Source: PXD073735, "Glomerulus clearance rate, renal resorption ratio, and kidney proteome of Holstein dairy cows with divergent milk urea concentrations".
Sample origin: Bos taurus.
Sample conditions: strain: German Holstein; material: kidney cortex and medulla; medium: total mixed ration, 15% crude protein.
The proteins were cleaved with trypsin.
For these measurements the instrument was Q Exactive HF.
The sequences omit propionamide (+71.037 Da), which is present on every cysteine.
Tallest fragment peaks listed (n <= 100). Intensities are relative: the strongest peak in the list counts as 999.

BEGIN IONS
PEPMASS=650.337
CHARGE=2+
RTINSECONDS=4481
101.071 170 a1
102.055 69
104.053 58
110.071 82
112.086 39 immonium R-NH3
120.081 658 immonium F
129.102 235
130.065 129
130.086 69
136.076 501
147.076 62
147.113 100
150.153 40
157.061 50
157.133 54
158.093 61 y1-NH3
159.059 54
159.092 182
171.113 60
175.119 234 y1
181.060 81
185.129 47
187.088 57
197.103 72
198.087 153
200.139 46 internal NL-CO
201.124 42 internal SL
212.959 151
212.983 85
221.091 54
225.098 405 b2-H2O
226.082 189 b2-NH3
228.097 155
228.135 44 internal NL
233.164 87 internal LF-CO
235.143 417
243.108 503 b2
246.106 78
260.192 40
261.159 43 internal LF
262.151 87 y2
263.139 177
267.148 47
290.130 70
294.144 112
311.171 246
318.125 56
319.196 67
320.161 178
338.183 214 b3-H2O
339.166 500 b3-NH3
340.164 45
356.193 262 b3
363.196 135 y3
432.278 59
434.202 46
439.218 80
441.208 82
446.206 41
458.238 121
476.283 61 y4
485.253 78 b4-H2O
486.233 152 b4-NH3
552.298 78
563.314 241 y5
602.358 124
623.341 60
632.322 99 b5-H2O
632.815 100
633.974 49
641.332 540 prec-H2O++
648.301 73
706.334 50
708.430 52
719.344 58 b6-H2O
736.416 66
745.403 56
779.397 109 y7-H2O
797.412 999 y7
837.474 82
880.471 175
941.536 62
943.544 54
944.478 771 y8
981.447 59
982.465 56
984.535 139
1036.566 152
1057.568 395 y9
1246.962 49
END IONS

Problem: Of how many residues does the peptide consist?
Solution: Number of residues: 11.

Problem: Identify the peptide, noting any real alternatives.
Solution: QNLFFSSLTSR (99%)

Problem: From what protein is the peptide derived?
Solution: Mitochondrial import inner membrane translocase subunit TIM50 (TIMM50, Q3SZB3), residues 337 to 347.

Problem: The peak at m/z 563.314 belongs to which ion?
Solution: The peak at m/z 563.314 is assigned to y5, which represents the last 5 residues (SLTSR), charge 1+.